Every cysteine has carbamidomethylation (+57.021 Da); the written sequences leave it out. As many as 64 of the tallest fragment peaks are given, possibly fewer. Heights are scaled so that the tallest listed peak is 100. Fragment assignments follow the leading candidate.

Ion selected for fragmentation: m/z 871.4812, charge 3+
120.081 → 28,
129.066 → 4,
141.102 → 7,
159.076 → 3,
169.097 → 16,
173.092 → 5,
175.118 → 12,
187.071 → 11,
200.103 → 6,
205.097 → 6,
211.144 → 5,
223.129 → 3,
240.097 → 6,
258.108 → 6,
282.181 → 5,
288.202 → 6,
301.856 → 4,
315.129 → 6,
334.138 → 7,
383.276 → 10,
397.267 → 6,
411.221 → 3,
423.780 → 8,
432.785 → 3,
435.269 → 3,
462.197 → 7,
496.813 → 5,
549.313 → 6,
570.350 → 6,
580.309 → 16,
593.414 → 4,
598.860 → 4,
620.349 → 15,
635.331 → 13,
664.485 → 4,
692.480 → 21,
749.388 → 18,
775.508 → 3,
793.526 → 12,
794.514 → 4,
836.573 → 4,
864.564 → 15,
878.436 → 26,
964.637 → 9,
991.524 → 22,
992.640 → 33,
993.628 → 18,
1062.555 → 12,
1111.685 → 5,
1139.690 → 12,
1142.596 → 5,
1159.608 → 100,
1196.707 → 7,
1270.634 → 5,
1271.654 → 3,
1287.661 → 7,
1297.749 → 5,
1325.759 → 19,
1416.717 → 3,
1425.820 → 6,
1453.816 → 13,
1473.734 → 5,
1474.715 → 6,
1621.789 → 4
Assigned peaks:
mz,ion
175.118,y1
288.202,y2
435.269,y3
549.313,y4
620.349,y5
749.388,y6
878.436,y7
991.524,y8
1062.555,y9
1159.608,y10
580.309,y10++
1287.661,y11
1416.717,y12
1473.734,y13
383.276,b3
593.414,b5
692.480,b6
793.526,b7
397.267,b7++
864.564,b8
432.785,b8++
496.813,b9++
1139.690,b10
570.350,b10++
1196.707,b11
598.860,b11++
1325.759,b12
1453.816,b13
1142.596,y10-NH3
1270.634,y11-NH3
635.331,y11-H2O++
775.508,b7-H2O
423.780,b8-H2O++
664.485,a6
836.573,a8
1425.820,a13
141.102,internal PA-CO
159.076,internal GE-CO
169.097,internal PA
173.092,internal TA
187.071,internal GE
200.103,internal AQ
205.097,internal FG
211.144,internal PL
240.097,internal EQ-H2O
258.108,internal EQ
282.181,internal PAL
315.129,internal GEQ
334.138,internal FGE
411.221,internal PALE
462.197,internal QFGE
120.081,Imm-F
Assignment: ILRPLVTAQFGEQPALEEANFIR
Reliability: 0.99
Other candidates: none close
Mods: none
Chemical formula: C119H190N32O34
Calculated monoisotopic mass: 2611.4122 Da
Intensity explained: 85%
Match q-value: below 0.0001
Neutral mass: 2611.422 Da
Stretches of unproven order: I1-R3, P4-L5

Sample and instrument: Proteins were subjected to digestion with trypsin. Which instrument and fragmentation? Q Exactive and HCD.